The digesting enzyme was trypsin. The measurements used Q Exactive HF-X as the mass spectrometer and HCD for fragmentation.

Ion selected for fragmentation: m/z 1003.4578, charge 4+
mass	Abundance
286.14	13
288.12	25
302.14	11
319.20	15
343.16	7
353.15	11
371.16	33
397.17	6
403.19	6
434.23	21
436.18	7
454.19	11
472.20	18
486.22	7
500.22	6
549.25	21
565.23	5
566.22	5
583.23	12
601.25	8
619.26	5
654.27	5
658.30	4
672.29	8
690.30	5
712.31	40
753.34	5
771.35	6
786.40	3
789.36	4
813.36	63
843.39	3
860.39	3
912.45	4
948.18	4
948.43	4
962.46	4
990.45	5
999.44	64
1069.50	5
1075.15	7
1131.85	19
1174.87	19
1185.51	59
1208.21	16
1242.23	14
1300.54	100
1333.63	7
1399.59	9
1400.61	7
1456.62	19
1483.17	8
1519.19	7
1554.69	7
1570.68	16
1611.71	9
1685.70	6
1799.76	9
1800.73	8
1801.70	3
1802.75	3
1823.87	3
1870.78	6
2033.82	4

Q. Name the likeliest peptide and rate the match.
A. GETTTEAVDAATAEKVFKQYANDNGVDGEWTYDDATK
Estimated probability: 0.99

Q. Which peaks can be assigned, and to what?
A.
mz,ion
319.20,y3
434.23,y4
549.25,y5
712.31,y6
813.36,y7
999.44,y8
500.22,y8++
1185.51,y10
1300.54,y11
1399.59,y12
1456.62,y13
1570.68,y14
1685.70,y15
1799.76,y16
1870.78,y17
2033.82,y18
1483.17,y26++
1611.71,y29++
1208.21,y33+++
288.12,b3
619.26,b6
690.30,b7
789.36,b8
371.16,b4-H2O
472.20,b5-H2O
601.25,b6-H2O
672.29,b7-H2O
771.35,b8-H2O
286.14,AVD internal
302.14,TEA internal

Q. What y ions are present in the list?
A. y3, y4, y5, y6, y7, y8, y10, y11, y12, y13, y14, y15, y16, y17, y18, y26, y29 and y33.

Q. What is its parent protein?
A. Immunoglobulin G-binding protein G (spg, P06654, Streptococcus sp.), residues 240 to 276.